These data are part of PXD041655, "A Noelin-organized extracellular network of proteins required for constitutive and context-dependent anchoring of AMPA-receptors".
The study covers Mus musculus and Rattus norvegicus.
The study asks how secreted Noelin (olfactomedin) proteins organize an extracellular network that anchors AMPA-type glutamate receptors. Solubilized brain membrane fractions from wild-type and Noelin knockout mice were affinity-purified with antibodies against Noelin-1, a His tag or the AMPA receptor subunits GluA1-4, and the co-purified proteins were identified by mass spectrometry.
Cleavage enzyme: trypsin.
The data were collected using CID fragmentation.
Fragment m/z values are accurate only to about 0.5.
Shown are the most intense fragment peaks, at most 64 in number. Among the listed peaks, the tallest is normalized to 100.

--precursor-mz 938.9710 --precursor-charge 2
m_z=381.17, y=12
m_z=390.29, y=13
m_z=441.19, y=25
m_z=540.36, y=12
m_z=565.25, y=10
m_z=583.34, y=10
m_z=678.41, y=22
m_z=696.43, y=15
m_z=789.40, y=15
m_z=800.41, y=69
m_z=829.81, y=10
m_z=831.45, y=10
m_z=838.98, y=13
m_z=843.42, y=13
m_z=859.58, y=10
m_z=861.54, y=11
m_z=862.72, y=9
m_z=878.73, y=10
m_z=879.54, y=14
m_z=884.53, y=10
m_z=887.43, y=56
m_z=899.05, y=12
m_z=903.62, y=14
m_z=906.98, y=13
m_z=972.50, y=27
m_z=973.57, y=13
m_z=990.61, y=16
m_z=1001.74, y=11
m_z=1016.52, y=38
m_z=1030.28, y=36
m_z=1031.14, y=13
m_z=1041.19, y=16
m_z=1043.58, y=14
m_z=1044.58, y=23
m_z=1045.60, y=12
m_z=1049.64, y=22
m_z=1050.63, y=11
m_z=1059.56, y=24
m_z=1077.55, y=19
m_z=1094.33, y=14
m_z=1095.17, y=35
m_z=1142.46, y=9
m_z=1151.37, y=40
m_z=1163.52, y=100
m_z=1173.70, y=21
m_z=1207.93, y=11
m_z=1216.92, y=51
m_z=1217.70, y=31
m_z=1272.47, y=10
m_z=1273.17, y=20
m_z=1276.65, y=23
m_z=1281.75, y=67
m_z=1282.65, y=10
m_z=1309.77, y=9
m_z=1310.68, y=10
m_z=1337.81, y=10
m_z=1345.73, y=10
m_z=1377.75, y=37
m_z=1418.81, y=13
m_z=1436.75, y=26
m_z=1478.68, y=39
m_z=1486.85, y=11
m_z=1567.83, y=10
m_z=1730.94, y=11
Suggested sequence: TVVVTTIM(ox)ESPYVMYK
Certainty: 99%
Other contenders: none close
Formula: C85H137N17O26S2 | Theoretical neutral mass: 1875.9362 Da | Error: -4.7 ppm | Explained intensity: 49% | Cleavages seen: 13 of 15 | Residues whose order the peaks leave open: T1-V2, P11-Y12
What each peak is: b4-H2O (381.17), y3 (441.19), y4 (540.36), b6-H2O (583.34), b7-H2O (696.43), y13++ (789.40), y6 (800.41), y14++ (838.98), b8-H2O (843.42), b8 (861.54), y7 (887.43), b9-H2O (972.50), b9-H2O isotope (973.57), b9 (990.61), y8 (1016.52), b10-H2O (1059.56), b10 (1077.55), y9 (1163.52), y10 (1276.65), b12 (1337.81), y11 (1377.75), b13-H2O (1418.81), b13 (1436.75), y12 (1478.68), b14 (1567.83), b15 (1730.94)